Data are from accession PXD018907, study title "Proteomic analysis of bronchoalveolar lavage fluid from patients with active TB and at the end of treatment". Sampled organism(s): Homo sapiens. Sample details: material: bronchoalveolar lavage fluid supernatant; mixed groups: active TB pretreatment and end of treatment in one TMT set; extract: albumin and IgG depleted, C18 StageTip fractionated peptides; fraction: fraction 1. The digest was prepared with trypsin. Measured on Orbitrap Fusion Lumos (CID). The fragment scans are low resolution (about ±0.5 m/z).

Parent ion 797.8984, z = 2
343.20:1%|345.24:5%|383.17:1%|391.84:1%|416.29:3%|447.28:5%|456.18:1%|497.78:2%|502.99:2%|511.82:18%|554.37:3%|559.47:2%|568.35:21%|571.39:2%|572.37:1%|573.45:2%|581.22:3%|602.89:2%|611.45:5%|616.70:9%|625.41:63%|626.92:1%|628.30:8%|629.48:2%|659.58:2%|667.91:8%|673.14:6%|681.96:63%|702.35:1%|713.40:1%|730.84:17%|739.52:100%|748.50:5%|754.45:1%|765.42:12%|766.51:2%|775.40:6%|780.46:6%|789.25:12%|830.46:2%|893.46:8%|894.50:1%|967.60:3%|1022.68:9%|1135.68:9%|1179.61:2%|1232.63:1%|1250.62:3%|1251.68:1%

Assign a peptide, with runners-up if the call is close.
(+229.16)-DAPDHQELNLDV
Estimated probability: 99%

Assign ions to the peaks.
y8 (967.60); y11 (1250.62); b1 (345.24); b2 (416.29); b4 (628.30); b5 (765.42); b6 (893.46); b6^2 (447.28); b7 (1022.68); b7^2 (511.82); b8 (1135.68); b8^2 (568.35); b9^2 (625.41); b10^2 (681.96); b11^2 (739.52); y10-H2O^2 (581.22); prec-H2O^2 (789.25); b4 M+1 (629.48); b5 M+1 (766.51); b6 M+1 (894.50); y11 M+1 (1251.68)

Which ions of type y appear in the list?
y8 and y11.

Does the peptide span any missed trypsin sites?
No missed sites.

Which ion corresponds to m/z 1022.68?
Assignment for m/z 1022.68: b7, i.e. the first 7 residues (DAPDHQE), charge 1+.